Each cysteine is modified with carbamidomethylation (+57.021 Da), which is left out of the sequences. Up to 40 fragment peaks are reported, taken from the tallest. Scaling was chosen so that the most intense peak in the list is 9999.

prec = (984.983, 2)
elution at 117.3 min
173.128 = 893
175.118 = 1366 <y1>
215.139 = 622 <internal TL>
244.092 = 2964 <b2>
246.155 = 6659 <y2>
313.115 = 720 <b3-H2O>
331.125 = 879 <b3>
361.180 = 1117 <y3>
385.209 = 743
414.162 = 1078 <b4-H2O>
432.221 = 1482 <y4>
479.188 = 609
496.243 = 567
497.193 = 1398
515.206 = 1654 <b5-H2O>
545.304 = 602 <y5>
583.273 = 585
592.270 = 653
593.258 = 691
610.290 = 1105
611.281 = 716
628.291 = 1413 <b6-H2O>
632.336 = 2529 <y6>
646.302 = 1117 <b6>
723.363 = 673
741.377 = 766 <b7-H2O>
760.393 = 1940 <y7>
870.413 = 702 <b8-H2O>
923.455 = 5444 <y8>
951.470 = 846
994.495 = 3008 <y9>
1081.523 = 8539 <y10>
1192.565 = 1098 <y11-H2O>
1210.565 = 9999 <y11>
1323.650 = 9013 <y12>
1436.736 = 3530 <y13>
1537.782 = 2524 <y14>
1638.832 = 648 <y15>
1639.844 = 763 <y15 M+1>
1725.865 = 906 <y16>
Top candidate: DQSTTLLESAYQSIADAR, probability 99%
PTMs: none
Formula: C82H133N23O33
Calculated mass: 1967.9436 Da
Intensity explained: 89%
Backbone bonds with an ion: 16 of 17
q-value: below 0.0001
Taxon: Bacillus atrophaeus
Observed mass: 1967.951 Da

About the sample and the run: Organism: Bacillus atrophaeus ATCC 9372. Sample details: strain: ATCC 9372; material: spores; extract: SDS-PAGE single band, trypsin digest. Peptides were generated by digestion with trypsin. The measurements were made on Q Exactive HF.